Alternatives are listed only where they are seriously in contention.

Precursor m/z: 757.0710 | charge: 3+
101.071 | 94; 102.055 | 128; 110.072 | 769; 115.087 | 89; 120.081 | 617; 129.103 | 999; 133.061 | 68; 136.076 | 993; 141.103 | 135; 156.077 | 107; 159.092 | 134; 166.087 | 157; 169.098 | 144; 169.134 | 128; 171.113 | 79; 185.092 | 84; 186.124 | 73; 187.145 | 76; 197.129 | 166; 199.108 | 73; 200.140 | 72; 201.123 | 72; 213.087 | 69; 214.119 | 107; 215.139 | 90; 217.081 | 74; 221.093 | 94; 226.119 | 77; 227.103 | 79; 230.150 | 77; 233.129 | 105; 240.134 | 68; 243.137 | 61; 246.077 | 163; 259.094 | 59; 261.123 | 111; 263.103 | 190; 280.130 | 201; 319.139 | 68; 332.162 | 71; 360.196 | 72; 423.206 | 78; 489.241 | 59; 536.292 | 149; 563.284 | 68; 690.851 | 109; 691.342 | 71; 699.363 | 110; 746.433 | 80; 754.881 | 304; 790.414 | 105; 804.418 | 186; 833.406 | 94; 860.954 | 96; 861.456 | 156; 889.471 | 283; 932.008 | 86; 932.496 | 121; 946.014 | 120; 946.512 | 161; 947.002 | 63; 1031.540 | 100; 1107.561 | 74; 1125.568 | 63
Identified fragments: 166.087 is y(1) +F, 280.130 is y(2) +N, 790.414 is b(8), 861.456 is b(9) +A, 690.851 is b(14)(2+), 754.881 is b(15)(2+) +Q, 804.418 is b(16)(2+) +V, 860.954 is b(17)(2+) +L, 889.471 is b(18)(2+) +G, 946.014 is b(19)(2+) +L, 263.103 is y(2)-NH3, 141.103 is internal AP-CO, 169.098 is internal AP, 169.134 is internal PV-CO, 171.113 is internal LG, 185.092 is internal PS, 186.124 is internal VN-CO, 197.129 is internal PV, 201.123 is internal LS, 214.119 is internal VN, 226.119 is internal GAP, 101.071 is imm Q, 102.055 is imm E, 110.072 is imm H, 120.081 is imm F, 136.076 is imm Y, 946.512 is b(19)(2+) 13C
Assignment: KYLSGPSGAPVGEHQVLGLVNF
Estimated probability: 90%
Competing matches: none
Mods: none
Elemental formula: C104H161N27O30
Theoretical neutral mass: 2268.1903 Da
Error: +0.4 ppm
Bond coverage: 10 of 21
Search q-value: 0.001
Source protein: Chorion class high-cysteine HCB protein 13-like (LOC103507681, A0A1S3CYF9)
Position in protein: 16-37

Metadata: Species: Diaphorina citri. These peptides were analyzed without prior protease digestion. Spectra were acquired on Orbitrap Fusion Lumos.